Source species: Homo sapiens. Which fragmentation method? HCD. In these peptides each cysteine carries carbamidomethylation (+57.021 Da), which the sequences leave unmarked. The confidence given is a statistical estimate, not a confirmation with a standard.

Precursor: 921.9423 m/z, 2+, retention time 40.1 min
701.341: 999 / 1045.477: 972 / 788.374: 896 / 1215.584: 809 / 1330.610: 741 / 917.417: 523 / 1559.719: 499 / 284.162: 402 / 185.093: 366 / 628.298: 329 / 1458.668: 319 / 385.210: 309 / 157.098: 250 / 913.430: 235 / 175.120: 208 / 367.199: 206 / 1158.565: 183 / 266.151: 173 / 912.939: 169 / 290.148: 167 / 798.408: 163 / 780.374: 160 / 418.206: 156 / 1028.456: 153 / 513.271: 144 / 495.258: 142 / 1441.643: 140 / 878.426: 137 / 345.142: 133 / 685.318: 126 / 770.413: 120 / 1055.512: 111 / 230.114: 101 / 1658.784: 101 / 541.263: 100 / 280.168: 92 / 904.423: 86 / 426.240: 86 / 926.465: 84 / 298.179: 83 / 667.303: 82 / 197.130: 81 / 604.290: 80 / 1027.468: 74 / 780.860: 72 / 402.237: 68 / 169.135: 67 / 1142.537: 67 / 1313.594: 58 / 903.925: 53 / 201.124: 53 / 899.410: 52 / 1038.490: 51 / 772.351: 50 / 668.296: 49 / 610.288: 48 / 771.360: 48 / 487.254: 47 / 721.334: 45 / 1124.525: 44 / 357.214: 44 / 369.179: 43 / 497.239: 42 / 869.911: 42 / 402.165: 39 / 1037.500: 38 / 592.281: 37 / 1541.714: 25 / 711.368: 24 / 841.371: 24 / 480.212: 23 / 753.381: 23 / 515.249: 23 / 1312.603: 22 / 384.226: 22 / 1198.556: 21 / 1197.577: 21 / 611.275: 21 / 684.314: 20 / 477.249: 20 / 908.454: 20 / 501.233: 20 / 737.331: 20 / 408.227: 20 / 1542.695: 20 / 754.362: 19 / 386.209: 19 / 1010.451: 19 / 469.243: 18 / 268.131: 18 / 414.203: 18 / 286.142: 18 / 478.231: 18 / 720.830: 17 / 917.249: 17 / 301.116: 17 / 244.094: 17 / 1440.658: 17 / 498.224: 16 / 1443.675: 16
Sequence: SPVTQDGIQESPWQDR - 99%
PTMs: none
Precursor mass error: +8.5 ppm
Bonds covered: 15 of 15
Protein: Breast cancer anti-estrogen resistance protein 3 (BCAR3, O75815)
Position in protein: 83-98
Neutral mass: 1841.870 Da
Order taken from the database: none
What each peak is: y1 (175.12); y2 (290.15); y3 (418.21); y4 (604.29); y5 (701.34); y6 (788.37); y7 (917.42); y8 (1045.48); y9 (1158.57); y10 (1215.58); y11 (1330.61); y12 (1458.67); y13 (1559.72); y14 (1658.78); y15++ (878.43); b2 (185.09); b3 (284.16); b4 (385.21); b5 (513.27); b6 (628.30); b7 (685.32); b8 (798.41); b9 (926.47); b10 (1055.51); b11 (1142.54); y5-NH3 (684.31); y7-H2O (899.41); y8-H2O (1027.47); y8-NH3 (1028.46); y10-H2O (1197.58); y10-NH3 (1198.56); y11-H2O (1312.60); y11-NH3 (1313.59); y12-H2O (1440.66); y12-NH3 (1441.64); y12-H2O++ (720.83); y13-H2O (1541.71); y13-NH3 (1542.70); y13-H2O++ (771.36); y15-NH3++ (869.91); b3-H2O (266.15); b4-H2O (367.20); b5-H2O (495.26); b6-H2O (610.29); b6-NH3 (611.28); b7-H2O (667.30); b7-NH3 (668.30); b9-H2O (908.45); b10-H2O (1037.50); b10-NH3 (1038.49); b11-H2O (1124.53); a2 (157.10); a4 (357.21); a8 (770.41); p-H2O++ (912.94); p-NH3++ (913.43); internal PV-CO (169.14); internal PV (197.13); internal VT (201.12); internal TQ (230.11); internal QD (244.09); internal PVT-H2O (280.17); internal DGI (286.14); internal PVT (298.18); internal QDG (301.12); internal TQD (345.14); internal TQDG (402.17); internal QDGI (414.20); internal PVTQ (426.24); internal PVTQD (541.26)